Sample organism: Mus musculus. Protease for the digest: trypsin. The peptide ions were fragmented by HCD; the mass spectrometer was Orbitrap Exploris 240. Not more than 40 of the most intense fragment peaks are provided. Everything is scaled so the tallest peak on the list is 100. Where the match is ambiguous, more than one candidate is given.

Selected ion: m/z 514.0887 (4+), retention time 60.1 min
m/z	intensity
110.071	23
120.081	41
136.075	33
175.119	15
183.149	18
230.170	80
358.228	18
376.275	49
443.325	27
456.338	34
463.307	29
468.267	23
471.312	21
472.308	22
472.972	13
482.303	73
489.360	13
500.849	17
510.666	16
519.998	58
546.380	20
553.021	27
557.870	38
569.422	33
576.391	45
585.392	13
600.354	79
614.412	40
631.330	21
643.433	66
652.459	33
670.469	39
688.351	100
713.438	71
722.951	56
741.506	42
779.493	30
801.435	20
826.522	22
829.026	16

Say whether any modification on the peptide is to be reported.
Yes. To be listed: a TMT 6/10/11-plex tag on the N-terminus, a TMT 6/10/11-plex tag on K8 and a TMT 6/10/11-plex tag on K12.

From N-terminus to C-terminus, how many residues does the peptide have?
Length: 12 residues.

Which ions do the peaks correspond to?
y1 (376.275); y2 (489.360); y3 (546.380); y4 (643.433); y5++ (500.849); y6++ (557.870); y7++ (614.412); b1 (358.228); b2 (471.312); b3 (600.354); b4 (713.438); b5 (826.522); LNK[TMT6plex] internal (585.392); intact tag (230.170)

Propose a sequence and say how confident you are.
[TMT6plex]-QLELILNK[TMT6plex]PGLK[TMT6plex] (confident)

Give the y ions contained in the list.
y1, y2, y3, y4, y5, y6 and y7.

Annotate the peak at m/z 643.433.
You are looking at y4 at m/z 643.433, which corresponds to the last 4 residues (PGLK), charge 1+.

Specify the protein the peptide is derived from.
Aldo-keto reductase family 1 member D1 (Akr1d1, Q8VCX1), residues 174 to 185.